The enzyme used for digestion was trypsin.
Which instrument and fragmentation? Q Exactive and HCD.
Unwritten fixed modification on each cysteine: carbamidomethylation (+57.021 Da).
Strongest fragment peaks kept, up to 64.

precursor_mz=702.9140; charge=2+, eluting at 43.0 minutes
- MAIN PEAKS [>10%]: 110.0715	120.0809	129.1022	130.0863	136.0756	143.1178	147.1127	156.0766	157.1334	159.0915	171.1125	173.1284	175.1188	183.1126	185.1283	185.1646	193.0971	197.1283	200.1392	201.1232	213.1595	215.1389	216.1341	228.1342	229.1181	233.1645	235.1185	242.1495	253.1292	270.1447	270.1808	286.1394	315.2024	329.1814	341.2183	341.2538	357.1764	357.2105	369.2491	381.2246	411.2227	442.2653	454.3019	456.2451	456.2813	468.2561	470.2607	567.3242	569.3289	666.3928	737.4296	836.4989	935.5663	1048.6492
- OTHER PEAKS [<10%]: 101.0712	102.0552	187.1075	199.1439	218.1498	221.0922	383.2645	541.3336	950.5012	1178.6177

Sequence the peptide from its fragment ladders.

Precursor (2+) at m/z 702.9140: neutral mass 1403.813 Da.

y fragments, read from the C-terminus, starting with one water and one proton (19.018):
y1 156.0766: +137.0588 = H
y2 253.1292: +97.0526 = P
y3 381.2246: +128.0954 = K
y4 468.2561: +87.0315 = S
y5 567.3242: +99.0681 = V
y6 666.3928: +99.0686 = V
y7 737.4296: +71.0368 = A
y8 836.4989: +99.0693 = V
y9 935.5663: +99.0674 = V
y10 1048.6492: +113.0829 = L/I
Subtracting the last y ion from MH+: 356.17 = a gap, left open

b series, N-terminal end first, starting from the mass of a proton (1.007):
b2 229.1181: +228.1108 = maybe D + L/I, or E + V, or M + P; order not shown
b3 286.1394: +57.0213 = G
b4 357.1764: +71.0370 = A
b5 470.2607: +113.0843 = L/I
b6 569.3289: +99.0682 = V

Combined: [228.1108 Da]GALVVAVVSKPH. These steps give only the mass of each gap. Read L as L or I.

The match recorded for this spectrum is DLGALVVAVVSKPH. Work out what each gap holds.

228.1108 Da is DL, whose residues add up to 228.111.
Total: 1403.814 Da calculated, 1403.813 Da from the precursor.

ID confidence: 99%
Ions assigned: b4 357.1764, b3 286.1394, y2 253.1292, a2 201.1232, int. SK 216.1341, b5 470.2607, y8 836.4989, b2 229.1181, int. VVA 270.1808, y7 737.4296, int. VVAV 369.2491, int. LGA 242.1495, y9 935.5663, int. LG 171.1125, imm H 110.0715, y2-18 235.1185, b6 569.3289, y5 567.3242, y4 468.2561, y1 156.0766, y6 666.3928, int. AVVS 357.2105, int. VSK 315.2024, int. AL-28 157.1334, int. GALV 341.2183, a5 442.2653, int. LG-28 143.1178, int. AL 185.1283, int. LV 213.1595, y3 381.2246, int. LV-28 185.1646, a4 329.1814, y10 1048.6492, int. VS 187.1075, int. VV 199.1439, int. ALVV 383.2645, a6 541.3336